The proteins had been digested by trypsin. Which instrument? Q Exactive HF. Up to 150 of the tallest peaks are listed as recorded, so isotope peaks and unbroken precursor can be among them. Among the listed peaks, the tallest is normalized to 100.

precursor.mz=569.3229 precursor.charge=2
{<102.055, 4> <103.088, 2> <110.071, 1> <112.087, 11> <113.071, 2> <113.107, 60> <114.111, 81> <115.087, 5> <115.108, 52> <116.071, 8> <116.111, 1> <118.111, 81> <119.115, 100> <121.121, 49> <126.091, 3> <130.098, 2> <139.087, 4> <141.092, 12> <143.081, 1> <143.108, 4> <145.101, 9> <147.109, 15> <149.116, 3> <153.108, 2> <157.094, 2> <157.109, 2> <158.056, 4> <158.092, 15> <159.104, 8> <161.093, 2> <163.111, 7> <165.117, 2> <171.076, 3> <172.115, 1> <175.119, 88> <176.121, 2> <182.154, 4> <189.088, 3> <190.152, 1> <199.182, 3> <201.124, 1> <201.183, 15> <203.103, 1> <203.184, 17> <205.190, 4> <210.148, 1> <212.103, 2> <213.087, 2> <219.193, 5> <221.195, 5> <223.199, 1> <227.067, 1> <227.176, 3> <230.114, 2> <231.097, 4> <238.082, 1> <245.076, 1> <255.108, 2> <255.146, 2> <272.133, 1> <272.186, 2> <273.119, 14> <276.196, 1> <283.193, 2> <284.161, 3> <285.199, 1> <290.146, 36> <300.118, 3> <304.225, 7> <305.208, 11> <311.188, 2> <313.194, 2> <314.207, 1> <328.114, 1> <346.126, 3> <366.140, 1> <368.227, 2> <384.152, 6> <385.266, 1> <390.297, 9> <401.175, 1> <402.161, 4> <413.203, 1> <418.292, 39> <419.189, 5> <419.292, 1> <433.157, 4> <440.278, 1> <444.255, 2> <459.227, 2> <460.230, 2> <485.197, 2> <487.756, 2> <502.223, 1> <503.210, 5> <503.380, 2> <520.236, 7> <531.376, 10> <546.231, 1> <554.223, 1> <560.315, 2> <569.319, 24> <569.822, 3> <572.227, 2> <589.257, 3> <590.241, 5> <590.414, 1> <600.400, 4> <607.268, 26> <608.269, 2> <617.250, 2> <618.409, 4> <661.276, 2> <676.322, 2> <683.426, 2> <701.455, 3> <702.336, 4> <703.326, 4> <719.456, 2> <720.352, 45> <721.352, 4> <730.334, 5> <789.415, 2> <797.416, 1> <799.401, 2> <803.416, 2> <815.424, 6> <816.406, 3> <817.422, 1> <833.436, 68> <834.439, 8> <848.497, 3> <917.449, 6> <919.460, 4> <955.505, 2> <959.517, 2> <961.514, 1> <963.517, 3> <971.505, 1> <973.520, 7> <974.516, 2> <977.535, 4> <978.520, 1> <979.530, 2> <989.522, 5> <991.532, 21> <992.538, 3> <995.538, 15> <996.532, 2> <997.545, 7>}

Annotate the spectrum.
175.119,y1 +R
290.146,y2 +D
419.189,y3 +E
520.236,y4 +T
607.268,y5 +S
720.352,y6 +L
418.292,b1 +(itraq8)-I
531.376,b2 +L
618.409,b3 +S
719.456,b4 +T
848.497,b5 +E
963.517,b6 +D
157.109,y1-H2O
158.092,y1-NH3
272.133,y2-H2O
273.119,y2-NH3
401.175,y3-H2O
402.161,y3-NH3
502.223,y4-H2O
503.210,y4-NH3
589.257,y5-H2O
590.241,y5-NH3
702.336,y6-H2O
703.326,y6-NH3
600.400,b3-H2O
701.455,b4-H2O
390.297,a1
503.380,a2
590.414,a3
560.315,precursor-H2O++
569.319,precursor++
161.093,internal ST-CO
171.076,internal ST-H2O
189.088,internal ST
201.124,internal LS
203.103,internal TE-CO
213.087,internal TE-H2O
227.067,internal ED-H2O
231.097,internal TE
245.076,internal ED
328.114,internal TED-H2O
346.126,internal TED
433.157,internal STED
102.055,Imm-E
112.087,Imm-R-NH3
113.107,reporter
114.111,reporter
115.108,reporter
116.111,reporter
118.111,reporter
119.115,reporter
121.121,reporter
176.121,y1 M+1
419.292,b1 M+1
569.822,precursor++ M+1
608.269,y5 M+1
721.352,y6 M+1

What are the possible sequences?
#1 (itraq8)-ILSTEDR, probability 0.99

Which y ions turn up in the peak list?
y1, y2, y3, y4, y5 and y6.